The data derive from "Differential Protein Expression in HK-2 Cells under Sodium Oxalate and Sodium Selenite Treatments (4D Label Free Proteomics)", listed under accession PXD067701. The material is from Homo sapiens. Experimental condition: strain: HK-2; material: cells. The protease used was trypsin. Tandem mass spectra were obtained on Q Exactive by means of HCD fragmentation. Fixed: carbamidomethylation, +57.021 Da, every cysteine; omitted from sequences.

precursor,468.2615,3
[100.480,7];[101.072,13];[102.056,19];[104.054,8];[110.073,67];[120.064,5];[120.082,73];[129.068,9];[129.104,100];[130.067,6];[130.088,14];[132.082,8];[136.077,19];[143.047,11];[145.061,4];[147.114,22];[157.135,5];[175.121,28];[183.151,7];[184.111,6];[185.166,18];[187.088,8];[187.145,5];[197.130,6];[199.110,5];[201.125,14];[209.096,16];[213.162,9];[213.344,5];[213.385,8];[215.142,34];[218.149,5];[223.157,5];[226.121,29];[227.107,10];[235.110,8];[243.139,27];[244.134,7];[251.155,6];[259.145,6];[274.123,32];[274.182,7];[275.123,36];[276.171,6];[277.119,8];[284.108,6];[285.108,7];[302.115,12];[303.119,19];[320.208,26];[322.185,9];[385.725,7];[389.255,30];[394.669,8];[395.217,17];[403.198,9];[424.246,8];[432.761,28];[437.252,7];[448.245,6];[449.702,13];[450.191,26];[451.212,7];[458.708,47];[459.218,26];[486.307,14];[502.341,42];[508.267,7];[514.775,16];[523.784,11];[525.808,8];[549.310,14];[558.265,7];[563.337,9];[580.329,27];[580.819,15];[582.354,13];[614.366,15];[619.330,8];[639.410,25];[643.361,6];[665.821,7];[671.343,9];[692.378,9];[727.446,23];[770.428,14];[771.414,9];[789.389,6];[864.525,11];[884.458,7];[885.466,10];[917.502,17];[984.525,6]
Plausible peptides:
1. DKLEFMHILTR, probability 99%
Elemental formula: C63H103N17O17S
Bond coverage: 9 of 10
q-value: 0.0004
Protein: Caspase-3 (CASP3, P42574)
Residues: 228-238
Fragment matches:
120.08	imm. F
110.07	imm. H
502.34	y4
389.26	y3
226.12	b2-H2O
175.12	y1
580.33	y9²⁺
320.21	y5²⁺
639.41	y5
102.06	imm. E
917.50	y7
514.78	y8-H2O²⁺
770.43	y6
523.78	y8²⁺
227.11	b2-NH3
104.05	imm. M
244.13	b2
385.73	y6²⁺
451.21	b7²⁺
259.15	y2-NH3
276.17	y2